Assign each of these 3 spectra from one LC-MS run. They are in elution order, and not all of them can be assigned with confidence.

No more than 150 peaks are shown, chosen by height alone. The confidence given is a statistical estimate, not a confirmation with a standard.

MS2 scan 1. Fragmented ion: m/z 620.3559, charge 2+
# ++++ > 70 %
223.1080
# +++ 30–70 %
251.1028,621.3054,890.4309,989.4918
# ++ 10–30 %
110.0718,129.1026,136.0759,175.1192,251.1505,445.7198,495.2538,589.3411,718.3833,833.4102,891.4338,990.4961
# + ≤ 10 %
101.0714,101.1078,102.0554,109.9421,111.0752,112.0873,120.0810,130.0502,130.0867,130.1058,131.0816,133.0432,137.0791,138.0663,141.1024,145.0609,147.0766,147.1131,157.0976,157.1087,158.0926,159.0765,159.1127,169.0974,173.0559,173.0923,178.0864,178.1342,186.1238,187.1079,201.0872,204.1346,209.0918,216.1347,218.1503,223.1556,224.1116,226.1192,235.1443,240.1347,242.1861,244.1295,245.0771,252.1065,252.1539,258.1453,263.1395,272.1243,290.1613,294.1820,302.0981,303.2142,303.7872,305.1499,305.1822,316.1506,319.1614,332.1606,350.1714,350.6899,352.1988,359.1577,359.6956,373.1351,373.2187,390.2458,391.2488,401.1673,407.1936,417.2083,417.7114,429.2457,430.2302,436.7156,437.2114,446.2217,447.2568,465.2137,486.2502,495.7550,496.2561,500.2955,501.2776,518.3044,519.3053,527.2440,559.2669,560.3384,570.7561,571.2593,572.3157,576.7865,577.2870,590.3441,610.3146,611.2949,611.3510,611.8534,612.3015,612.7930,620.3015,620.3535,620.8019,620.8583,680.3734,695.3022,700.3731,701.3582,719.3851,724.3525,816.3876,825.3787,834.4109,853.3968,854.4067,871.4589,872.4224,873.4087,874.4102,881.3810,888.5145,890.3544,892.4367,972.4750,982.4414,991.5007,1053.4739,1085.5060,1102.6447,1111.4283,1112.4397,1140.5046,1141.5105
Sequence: unassigned
Part of the spectrum fits: KDDWTEC[Carbamidomethyl]SAK/2 at m/z 620.27, with y1 147.11, y2 218.15, b2 244.13, y3 305.18, b3 359.16, y4 465.21, y6 695.30, y7 881.38

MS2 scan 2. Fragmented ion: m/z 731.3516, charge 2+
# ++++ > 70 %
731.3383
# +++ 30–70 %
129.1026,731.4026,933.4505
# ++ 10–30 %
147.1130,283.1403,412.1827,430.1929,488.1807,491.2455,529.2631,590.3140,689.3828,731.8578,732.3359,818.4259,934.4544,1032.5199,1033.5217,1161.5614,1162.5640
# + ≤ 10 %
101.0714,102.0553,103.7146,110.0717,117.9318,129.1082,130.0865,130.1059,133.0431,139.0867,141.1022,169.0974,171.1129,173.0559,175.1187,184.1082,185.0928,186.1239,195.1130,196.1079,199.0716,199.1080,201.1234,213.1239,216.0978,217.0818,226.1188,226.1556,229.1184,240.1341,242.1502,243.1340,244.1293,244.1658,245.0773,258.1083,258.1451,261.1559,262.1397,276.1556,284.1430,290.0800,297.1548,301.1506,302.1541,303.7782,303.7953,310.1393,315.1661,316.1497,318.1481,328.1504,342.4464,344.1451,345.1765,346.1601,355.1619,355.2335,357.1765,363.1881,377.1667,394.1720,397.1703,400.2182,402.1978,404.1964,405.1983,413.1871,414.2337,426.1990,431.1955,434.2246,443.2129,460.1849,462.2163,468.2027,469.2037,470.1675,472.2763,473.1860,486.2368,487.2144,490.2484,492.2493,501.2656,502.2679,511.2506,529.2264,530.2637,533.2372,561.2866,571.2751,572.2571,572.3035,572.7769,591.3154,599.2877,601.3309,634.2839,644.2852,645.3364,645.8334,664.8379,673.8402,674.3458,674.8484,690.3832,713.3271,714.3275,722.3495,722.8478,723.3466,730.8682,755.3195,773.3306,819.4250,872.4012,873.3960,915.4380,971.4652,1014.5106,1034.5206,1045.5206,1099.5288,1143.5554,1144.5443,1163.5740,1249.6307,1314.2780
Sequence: no peptide assigned

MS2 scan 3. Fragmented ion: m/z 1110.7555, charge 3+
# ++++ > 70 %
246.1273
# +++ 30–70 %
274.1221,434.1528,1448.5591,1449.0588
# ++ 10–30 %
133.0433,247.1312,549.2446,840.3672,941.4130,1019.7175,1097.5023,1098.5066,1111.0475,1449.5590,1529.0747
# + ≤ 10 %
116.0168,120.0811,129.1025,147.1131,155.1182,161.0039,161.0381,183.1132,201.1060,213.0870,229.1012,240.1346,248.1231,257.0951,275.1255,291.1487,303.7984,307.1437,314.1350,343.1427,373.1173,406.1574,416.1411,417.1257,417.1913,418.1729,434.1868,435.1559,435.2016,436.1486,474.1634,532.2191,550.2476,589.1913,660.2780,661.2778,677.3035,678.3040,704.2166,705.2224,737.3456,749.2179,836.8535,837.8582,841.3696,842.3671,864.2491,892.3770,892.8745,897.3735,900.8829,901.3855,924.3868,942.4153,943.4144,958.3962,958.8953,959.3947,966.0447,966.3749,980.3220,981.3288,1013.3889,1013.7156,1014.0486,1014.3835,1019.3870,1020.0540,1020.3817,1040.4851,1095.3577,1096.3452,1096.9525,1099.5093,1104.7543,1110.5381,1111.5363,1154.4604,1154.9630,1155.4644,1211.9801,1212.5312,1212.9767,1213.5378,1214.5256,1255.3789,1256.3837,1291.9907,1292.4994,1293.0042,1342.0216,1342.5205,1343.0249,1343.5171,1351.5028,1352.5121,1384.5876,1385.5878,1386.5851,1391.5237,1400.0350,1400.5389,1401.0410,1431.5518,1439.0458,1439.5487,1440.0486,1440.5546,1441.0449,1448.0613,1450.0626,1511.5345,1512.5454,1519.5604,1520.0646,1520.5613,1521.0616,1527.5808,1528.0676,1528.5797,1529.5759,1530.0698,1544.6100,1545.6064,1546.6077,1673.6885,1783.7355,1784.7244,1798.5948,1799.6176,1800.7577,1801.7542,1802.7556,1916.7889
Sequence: not identified

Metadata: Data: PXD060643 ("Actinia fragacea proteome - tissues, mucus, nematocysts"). Sample from Actinia fragacea. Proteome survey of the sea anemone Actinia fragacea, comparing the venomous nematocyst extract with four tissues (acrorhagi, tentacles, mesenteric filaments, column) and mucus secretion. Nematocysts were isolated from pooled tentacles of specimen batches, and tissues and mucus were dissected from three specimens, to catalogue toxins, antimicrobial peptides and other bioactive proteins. Experimental condition: extract: SDT buffer protein extract, trypsin digest. Digestion was done with trypsin. Mass spectrometer Q Exactive HF, fragmentation HCD.